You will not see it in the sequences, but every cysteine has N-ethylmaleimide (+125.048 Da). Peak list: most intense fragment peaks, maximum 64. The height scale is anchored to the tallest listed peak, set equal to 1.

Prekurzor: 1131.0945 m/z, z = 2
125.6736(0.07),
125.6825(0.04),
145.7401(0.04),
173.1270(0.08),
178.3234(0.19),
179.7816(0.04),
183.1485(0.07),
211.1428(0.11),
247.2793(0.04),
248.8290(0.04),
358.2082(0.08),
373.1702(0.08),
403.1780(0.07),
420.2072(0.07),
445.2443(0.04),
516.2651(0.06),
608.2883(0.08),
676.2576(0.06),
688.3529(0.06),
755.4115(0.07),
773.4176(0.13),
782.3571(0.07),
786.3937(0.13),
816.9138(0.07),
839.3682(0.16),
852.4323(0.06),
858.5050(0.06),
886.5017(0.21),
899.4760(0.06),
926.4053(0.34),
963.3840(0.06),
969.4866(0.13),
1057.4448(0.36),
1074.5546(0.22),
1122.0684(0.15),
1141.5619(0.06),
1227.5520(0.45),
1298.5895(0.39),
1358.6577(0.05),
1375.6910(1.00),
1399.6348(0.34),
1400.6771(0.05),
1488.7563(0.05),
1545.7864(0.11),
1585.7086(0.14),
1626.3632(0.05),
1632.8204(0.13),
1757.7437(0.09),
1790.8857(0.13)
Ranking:
1. IPIFSASGLPHNQIAAQICR (99%)
Error: -1.9 ppm
Bond coverage: 14 of 19
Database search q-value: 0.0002
Observed mass: 2260.174 Da
Order not fixed by the main ion series: P10-H11, N12-Q13, A15-Q17, C19-R20
Peak assignments:
403.1780: y2
516.2651: y3
786.3937: y6
899.4760: y7
1141.5619: y9
1375.6910: y11
688.3529: y11^2+
1488.7563: y12
1545.7864: y13
1632.8204: y14
816.9138: y14^2+
852.4323: y15^2+
1790.8857: y16
969.4866: y17^2+
1074.5546: y19^2+
211.1428: b2
773.4176: b8
886.5017: b9
1358.6577: y11-NH3
755.4115: b8-H2O
183.1485: a2
858.5050: a9
445.2443: internal PIFS

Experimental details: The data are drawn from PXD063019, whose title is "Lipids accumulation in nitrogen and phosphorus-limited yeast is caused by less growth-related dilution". Organisms in this study: Yarrowia lipolytica and Rhodotorula toruloides. Sample conditions: strain: IFO0880; material: cells; method: label-free data-dependent acquisition, Orbitrap Fusion Lumos. Enzymatic digestion was performed using trypsin. Fragmented using HCD.